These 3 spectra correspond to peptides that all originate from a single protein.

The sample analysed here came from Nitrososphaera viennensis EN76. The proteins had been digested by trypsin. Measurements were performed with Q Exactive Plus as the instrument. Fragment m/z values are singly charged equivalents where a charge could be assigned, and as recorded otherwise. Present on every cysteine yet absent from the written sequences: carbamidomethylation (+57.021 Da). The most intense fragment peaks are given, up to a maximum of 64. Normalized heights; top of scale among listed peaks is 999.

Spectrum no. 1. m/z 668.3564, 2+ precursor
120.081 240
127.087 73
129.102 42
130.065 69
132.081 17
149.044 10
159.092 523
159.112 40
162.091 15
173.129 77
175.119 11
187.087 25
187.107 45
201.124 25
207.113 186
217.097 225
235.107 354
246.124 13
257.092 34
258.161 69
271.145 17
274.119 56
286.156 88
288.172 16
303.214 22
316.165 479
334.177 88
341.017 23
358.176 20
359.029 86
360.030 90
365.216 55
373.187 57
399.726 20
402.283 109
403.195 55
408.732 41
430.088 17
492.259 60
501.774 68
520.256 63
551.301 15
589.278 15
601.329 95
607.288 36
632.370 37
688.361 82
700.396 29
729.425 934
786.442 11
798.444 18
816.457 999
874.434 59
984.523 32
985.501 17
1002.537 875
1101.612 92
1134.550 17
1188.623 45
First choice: FSVWSPTEVRK (confidence 0.99)
Fragment ions: y2 at 303.214, y3 at 402.283, y5 at 632.370, y6 at 729.425, y6++ at 365.216, y7 at 816.457, y7++ at 408.732, y8 at 1002.537, y8++ at 501.774, y9 at 1101.612, y9++ at 551.301, b2 at 235.107, b3 at 334.177, b4 at 520.256, b5 at 607.288, y1-H2O at 129.102, y7-H2O at 798.444, y7-H2O++ at 399.726, y8-H2O at 984.523, b2-H2O at 217.097, b3-H2O at 316.165, b5-H2O at 589.278, a2 at 207.113, a4 at 492.259, SV-CO internal at 159.112, SV internal at 187.107, WS-CO internal at 246.124, VW-CO internal at 258.161, WS internal at 274.119, VW internal at 286.156, SVW internal at 373.187, imm(F) at 120.081, imm(W) at 159.092

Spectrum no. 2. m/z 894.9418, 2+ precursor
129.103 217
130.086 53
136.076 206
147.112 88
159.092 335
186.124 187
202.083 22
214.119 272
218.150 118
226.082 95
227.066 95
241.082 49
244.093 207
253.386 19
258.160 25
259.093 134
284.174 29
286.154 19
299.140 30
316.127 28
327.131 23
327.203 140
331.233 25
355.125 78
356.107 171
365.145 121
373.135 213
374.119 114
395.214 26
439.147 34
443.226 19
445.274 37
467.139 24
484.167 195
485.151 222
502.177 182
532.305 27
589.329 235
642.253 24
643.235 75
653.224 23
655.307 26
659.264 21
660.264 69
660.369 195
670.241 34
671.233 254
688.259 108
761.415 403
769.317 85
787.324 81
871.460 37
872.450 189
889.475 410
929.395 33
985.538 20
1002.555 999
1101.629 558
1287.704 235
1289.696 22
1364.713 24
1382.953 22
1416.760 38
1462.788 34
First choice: QDEEWVIQTAGSNLAK (confidence 0.99)
Fragment ions: y1 at 147.112, y2 at 218.150, y3 at 331.233, y4 at 445.274, y5 at 532.305, y6 at 589.329, y7 at 660.369, y8 at 761.415, y9 at 889.475, y10 at 1002.555, y11 at 1101.629, y12 at 1287.704, y13 at 1416.760, b2 at 244.093, b3 at 373.135, b4 at 502.177, b5 at 688.259, b6 at 787.324, y1-H2O at 129.103, y1-NH3 at 130.086, y9-H2O at 871.460, y9-NH3 at 872.450, y10-NH3 at 985.538, b2-H2O at 226.082, b2-NH3 at 227.066, b3-H2O at 355.125, b3-NH3 at 356.107, b4-H2O at 484.167, b4-NH3 at 485.151, b5-H2O at 670.241, b5-NH3 at 671.233, b6-H2O at 769.317, a5 at 660.264, SN internal at 202.083, EE-H2O internal at 241.082, WV-CO internal at 258.160, EE internal at 259.093, WV internal at 286.154, EW internal at 316.127, DEE internal at 374.119, imm(W) at 159.092

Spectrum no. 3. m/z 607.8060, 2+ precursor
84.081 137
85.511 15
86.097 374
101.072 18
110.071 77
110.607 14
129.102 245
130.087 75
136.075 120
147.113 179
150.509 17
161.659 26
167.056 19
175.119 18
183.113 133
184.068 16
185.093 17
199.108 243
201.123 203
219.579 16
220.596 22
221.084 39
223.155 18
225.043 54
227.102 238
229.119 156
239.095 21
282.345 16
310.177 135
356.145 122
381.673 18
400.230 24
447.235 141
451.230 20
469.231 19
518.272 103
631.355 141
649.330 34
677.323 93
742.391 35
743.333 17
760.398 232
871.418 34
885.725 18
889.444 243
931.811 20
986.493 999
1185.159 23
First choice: LDPEELAHYK (confidence 0.99)
Fragment ions: y1 at 147.113, y2 at 310.177, y3 at 447.235, y4 at 518.272, y5 at 631.355, y6 at 760.398, y7 at 889.444, y8 at 986.493, b2 at 229.119, y1-H2O at 129.102, y1-NH3 at 130.087, y6-H2O at 742.391, a2 at 201.123, PE-CO internal at 199.108, PE internal at 227.102, PEE internal at 356.145, ELAH internal at 451.230, PEEL internal at 469.231, PEELAH internal at 677.323, imm(K-NH3) at 84.081, imm(L/I) at 86.097, imm(H) at 110.071, imm(Y) at 136.075

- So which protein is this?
  Multifunctional fusion protein (rpoA, A0A060HJ87).

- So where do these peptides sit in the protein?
  FSVWSPTEVRK (67-77), LDPEELAHYK (162-171), QDEEWVIQTAGSNLAK (1168-1183).

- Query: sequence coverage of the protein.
  Out of 1322 residues, 37; that is 3%.